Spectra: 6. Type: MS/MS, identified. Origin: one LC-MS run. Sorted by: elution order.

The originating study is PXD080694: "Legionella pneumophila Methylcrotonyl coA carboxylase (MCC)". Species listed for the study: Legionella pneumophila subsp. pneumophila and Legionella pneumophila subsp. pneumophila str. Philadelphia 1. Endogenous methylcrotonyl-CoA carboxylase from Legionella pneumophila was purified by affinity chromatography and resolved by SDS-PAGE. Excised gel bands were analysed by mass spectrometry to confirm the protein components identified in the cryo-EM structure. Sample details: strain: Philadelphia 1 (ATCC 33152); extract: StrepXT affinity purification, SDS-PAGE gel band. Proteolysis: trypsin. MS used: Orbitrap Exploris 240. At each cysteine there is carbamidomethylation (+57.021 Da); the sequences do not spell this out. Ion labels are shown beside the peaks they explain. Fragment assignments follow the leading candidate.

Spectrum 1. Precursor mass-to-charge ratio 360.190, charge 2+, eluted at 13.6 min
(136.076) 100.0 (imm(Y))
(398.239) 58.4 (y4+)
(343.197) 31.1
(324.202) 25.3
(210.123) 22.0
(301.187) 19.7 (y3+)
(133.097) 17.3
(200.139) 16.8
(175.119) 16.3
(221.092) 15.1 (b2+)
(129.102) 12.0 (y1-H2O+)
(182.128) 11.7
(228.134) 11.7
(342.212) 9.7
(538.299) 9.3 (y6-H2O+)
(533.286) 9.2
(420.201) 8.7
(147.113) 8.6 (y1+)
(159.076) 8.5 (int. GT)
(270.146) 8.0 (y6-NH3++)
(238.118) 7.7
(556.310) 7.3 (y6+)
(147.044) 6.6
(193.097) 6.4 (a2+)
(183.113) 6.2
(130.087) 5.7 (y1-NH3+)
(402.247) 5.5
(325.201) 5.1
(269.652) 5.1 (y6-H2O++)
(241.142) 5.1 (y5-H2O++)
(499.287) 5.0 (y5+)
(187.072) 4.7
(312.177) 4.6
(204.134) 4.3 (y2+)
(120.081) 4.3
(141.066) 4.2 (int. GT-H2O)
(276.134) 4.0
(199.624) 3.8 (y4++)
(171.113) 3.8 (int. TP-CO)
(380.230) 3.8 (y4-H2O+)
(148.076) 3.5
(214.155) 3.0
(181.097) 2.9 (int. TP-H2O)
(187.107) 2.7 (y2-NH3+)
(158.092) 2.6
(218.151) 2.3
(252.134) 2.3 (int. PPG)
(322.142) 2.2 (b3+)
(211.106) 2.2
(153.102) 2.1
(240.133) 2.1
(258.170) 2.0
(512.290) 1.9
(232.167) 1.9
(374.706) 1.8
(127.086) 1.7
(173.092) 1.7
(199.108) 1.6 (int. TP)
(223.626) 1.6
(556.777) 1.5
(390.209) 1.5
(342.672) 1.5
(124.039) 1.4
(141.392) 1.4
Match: YGTPPGK
Confidence: near certain
Cleavages seen: 6 of 6
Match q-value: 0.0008
Protein: Oxaloacetate decarboxylase alpha subunit (lpg0466, Q5ZYA6)

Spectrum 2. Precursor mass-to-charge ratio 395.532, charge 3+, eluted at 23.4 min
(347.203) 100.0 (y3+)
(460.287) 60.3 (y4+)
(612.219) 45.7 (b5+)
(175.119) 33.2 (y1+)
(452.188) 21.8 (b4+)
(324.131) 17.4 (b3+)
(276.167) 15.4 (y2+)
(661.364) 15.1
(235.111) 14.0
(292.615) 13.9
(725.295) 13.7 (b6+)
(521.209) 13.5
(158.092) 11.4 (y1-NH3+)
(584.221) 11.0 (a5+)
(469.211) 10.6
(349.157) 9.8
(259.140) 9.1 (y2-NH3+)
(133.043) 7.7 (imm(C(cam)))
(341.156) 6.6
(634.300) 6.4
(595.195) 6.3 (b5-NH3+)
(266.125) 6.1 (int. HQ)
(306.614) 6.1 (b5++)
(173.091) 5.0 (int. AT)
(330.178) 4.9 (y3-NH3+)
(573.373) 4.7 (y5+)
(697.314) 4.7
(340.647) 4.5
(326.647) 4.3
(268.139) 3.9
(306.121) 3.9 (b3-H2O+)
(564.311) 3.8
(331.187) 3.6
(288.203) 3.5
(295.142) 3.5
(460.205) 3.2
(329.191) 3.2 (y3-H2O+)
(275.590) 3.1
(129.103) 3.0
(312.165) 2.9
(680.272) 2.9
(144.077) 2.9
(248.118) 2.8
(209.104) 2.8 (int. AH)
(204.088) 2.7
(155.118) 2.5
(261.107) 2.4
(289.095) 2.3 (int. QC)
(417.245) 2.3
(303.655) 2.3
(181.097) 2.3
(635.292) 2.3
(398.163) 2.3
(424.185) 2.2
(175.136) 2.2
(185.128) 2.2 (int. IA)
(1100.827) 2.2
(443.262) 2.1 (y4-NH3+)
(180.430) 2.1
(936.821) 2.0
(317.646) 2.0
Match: DAHQCLIATR
Confidence: near certain
Cleavages seen: 7 of 9
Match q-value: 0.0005
Protein: Oxaloacetate decarboxylase alpha subunit (lpg0466, Q5ZYA6)

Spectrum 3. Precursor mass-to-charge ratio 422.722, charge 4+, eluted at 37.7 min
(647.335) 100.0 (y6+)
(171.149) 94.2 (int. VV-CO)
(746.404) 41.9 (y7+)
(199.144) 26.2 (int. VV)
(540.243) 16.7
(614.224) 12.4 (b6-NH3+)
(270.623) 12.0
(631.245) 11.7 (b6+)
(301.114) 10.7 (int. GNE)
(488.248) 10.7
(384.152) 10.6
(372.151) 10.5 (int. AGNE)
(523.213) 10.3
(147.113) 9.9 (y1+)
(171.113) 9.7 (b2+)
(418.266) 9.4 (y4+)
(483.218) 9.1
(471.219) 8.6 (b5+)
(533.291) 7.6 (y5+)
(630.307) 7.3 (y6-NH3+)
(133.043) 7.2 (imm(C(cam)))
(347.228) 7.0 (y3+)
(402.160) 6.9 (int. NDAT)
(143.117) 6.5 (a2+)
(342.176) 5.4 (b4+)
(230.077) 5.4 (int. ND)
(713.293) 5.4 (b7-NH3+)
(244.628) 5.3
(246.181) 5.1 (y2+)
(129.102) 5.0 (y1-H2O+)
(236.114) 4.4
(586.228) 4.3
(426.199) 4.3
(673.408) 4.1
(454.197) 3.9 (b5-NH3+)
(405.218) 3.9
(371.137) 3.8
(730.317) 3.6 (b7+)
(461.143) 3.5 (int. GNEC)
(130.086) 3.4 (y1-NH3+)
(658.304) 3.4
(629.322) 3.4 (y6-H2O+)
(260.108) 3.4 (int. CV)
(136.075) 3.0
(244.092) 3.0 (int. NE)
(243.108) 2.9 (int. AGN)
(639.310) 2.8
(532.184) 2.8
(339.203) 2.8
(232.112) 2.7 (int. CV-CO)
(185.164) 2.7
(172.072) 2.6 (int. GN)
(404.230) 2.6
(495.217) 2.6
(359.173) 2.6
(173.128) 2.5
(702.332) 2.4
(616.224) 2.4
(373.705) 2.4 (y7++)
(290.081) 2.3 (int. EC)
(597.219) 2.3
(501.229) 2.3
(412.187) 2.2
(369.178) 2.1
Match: VAGNECVIVVNDATVK
Confidence: near certain
Cleavages seen: 12 of 15
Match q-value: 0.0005
Protein: Propionyl CoA carboxylase beta subunit (lpg1827, Q5ZUH1)

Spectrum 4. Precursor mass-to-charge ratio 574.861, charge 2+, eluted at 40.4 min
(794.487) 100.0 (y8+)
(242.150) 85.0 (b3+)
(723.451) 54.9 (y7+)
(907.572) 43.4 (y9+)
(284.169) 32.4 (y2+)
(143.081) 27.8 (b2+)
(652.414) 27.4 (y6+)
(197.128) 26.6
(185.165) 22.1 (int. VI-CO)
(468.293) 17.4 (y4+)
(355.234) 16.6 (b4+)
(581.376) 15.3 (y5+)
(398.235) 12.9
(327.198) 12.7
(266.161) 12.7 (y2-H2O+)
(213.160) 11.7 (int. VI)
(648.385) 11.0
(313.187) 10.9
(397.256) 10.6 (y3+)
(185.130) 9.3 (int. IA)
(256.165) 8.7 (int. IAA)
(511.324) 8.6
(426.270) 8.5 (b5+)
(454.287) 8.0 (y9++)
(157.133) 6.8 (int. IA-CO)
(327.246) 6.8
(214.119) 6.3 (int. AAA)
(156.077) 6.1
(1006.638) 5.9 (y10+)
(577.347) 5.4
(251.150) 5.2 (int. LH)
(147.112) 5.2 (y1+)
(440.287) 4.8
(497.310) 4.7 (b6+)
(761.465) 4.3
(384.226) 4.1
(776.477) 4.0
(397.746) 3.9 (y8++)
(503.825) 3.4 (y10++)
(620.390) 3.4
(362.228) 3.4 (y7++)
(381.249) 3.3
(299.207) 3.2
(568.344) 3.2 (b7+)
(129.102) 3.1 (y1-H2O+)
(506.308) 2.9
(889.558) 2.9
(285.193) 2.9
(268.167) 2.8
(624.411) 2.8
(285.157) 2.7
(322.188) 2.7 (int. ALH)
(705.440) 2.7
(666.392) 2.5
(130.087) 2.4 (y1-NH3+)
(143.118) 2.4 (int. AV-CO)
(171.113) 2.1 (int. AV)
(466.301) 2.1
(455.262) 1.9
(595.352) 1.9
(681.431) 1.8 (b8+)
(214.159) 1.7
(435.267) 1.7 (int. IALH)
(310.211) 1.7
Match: AAVIAAAIALHK
Confidence: near certain
Cleavages seen: 10 of 11
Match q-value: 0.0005
Protein: Biotin carboxylase (lpg2664, Q5ZS55)

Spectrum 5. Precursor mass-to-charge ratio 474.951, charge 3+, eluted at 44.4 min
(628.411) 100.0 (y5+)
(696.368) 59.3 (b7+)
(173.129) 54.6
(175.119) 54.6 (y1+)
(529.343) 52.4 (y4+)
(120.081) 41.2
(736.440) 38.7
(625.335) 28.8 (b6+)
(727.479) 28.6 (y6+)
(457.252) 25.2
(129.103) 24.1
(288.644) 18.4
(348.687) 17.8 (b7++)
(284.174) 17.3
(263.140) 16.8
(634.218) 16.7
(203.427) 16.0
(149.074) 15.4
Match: KIDGPNAVVQLIR
Confidence: very likely
Cleavages seen: 5 of 12
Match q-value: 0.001
Protein: PhoH protein (Phosphate starvation inducible protein) (lpg2842, Q5ZRN8)

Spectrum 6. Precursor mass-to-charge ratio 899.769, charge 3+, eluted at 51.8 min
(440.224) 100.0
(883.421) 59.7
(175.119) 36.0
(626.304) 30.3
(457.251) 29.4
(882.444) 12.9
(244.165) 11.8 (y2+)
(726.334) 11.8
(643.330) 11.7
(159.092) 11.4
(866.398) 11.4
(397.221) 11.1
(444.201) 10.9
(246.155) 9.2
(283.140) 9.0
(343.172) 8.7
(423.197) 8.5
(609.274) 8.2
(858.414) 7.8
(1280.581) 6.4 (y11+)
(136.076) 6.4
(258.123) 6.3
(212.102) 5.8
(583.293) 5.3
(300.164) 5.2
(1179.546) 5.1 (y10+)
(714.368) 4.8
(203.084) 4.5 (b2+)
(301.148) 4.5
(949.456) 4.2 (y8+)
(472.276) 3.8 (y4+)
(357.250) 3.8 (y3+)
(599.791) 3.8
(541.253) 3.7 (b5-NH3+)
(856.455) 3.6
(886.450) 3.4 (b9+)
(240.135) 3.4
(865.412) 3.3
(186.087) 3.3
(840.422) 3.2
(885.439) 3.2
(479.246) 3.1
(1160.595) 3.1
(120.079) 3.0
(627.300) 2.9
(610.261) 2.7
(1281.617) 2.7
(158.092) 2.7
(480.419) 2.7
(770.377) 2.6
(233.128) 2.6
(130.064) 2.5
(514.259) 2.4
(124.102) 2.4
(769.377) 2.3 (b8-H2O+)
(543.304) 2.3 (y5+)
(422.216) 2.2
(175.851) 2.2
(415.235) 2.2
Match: MALQNAASVASLM[+15.9949]LTTECM[+15.9949]VADLPK
Confidence: very likely
Cleavages seen: 9 of 24
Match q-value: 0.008
Protein: Chaperonin GroEL (groEL, Q5ZXP3)